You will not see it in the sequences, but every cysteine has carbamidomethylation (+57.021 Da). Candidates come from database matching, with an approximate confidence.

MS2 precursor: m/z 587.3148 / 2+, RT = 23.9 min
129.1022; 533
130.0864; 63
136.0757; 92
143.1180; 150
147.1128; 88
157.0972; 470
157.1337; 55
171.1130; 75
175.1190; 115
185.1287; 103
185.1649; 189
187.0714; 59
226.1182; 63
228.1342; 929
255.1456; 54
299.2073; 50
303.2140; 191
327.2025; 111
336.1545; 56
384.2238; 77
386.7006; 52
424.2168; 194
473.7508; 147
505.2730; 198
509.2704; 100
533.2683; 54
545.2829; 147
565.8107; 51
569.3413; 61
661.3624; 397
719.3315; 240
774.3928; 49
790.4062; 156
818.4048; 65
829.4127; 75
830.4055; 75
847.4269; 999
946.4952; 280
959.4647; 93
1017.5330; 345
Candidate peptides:
#1 (+43.01)-IAVGEGVSDRK | secure
Modifications: carbamylation on the N-terminus; Theoretical neutral mass: 1172.6150 Da; Matched intensity: 80%; Bond coverage: 8 of 10; Protein match: Synaptic vesicle membrane protein VAT-1 homolog (VAT1, Q99536); Residues: 119-129; Species: Homo sapiens; Measured neutral mass: 1172.615 Da; Order not shown by the fragments: G6-V7, S8-D9
Peaks accounted for:
y8: 847.4269
b2: 228.1342
a1: 129.1022
b1: 157.0972
y6: 661.3624
y10: 1017.5330
y9: 946.4952
y4: 505.2730
y8^2: 424.2168
y2: 303.2140
y7: 790.4062
internal AV-CO: 143.1180
y9^2: 473.7508
b3: 327.2025
y10^2: 509.2704
y1: 147.1128
b4: 384.2238
y8-NH3: 830.4055
y8-H2O: 829.4127
internal AV: 171.1130
y1-NH3: 130.0864
internal GE: 187.0714
y7-H2O^2: 386.7006
a3: 299.2073

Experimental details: Biological source: Homo sapiens. Experimental condition: clinical group: histologically normal; time: adult; material: monocytes; extract: basic reversed-phase peptide fractionation; method: basic reversed-phase fractionation, LTQ Orbitrap Elite; fraction: 25. Fragmentation technique: HCD.